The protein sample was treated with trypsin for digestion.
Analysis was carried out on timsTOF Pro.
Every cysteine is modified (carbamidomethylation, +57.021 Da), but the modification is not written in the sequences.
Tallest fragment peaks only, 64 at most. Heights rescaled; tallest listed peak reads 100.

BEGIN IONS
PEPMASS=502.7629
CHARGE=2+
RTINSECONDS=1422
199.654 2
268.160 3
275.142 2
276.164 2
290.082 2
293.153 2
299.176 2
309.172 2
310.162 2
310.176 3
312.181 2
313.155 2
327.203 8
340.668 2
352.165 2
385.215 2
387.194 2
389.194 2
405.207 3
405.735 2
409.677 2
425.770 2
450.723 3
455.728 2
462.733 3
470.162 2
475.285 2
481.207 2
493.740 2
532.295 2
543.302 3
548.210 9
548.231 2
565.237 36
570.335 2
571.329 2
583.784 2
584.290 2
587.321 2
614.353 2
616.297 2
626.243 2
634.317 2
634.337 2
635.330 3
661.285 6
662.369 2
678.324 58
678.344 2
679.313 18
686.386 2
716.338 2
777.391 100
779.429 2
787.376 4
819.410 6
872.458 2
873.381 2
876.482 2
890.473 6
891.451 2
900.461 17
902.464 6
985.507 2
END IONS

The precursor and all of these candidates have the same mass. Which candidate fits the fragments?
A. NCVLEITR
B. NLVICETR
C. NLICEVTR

Answer B: NLVICETR. The b and y ions that match come to 2 for A, 8 for B and 4 for C.

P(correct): 0.99
Assignments: {"y2": 276.164, "y3": 405.207, "y4": 565.237, "y5": 678.324, "y6": 777.391, "y6^2": 389.194, "y7": 890.473, "b3": 327.203, "y3-18": 387.194, "y4-17": 548.210, "y5-17": 661.285, "y7-18": 872.458, "b3-17": 310.176, "internal-CE": 290.082}